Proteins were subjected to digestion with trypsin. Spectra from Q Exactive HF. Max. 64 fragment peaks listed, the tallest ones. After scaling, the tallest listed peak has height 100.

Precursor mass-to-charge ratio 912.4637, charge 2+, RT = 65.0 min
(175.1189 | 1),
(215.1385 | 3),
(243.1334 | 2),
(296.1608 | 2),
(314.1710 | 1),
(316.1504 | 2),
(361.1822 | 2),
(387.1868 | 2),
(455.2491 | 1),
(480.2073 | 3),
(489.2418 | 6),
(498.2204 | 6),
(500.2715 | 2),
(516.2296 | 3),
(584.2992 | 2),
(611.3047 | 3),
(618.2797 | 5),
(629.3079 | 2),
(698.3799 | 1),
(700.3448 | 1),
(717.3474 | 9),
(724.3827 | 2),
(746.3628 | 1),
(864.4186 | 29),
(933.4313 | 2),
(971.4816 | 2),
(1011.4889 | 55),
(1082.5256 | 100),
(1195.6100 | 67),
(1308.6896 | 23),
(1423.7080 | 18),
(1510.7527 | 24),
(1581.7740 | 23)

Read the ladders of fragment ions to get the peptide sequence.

The precursor sits at m/z 912.4637 with charge 2+, so the neutral mass is 1822.913 Da.

y ladder (C-terminus first), start = water + proton (19.018):
y1 175.1189: +156.1011 = R
y(n) 361.1822: +186.0633 = a gap (could be W, or A + D, or E + G, in either order)
y(n) 489.2418: +128.0596 = Q
y(n) 618.2797: +129.0379 = E
y(n) 717.3474: +99.0677 = V
y(n) 864.4186: +147.0712 = F
y(n) 1011.4889: +147.0703 = F
y(n) 1082.5256: +71.0367 = A
y(n) 1195.6100: +113.0844 = L/I
y(n) 1308.6896: +113.0796 = L/I
y(n) 1423.7080: +115.0184 = D
y(n) 1510.7527: +87.0447 = S
y(n) 1581.7740: +71.0213 = A
Step from the last y ion to MH+: 242.15 = a gap (could be E + L/I, or K + N, in either order)

The b ladder begins at 1.007 (a proton) and is read from the N-terminus:
b2 243.1334: +242.1261 = a gap (could be E + L/I, or K + N, in either order)
b3 314.1710: +71.0376 = A
b5 516.2296: +202.0586 = a gap (could be A + M, or D + S, in either order)
b6 629.3079: +113.0783 = L/I

Together the steps give [242.1261]ASDLLAFFVEQ[186.0633]R, with each open stretch written as its mass. Mass does not tell L from I, so L stands for either.

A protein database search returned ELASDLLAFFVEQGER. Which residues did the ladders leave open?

Gap 242.1261 -> EL (242.127)
Gap 186.0633 -> GE (186.064)
The peptide's calculated mass is 1822.910 Da.

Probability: 99%
Peak annotations: 175.1189 = y1, 361.1822 = y3, 489.2418 = y4, 618.2797 = y5, 717.3474 = y6, 864.4186 = y7, 1011.4889 = y8, 1082.5256 = y9, 1195.6100 = y10, 1308.6896 = y11, 1423.7080 = y12, 1510.7527 = y13, 1581.7740 = y14, 243.1334 = b2, 314.1710 = b3, 516.2296 = b5, 629.3079 = b6, 296.1608 = b3-H2O, 498.2204 = b5-H2O, 611.3047 = b6-H2O, 724.3827 = b7-H2O, 215.1385 = a2, 316.1504 = int SDL, 387.1868 = int LASD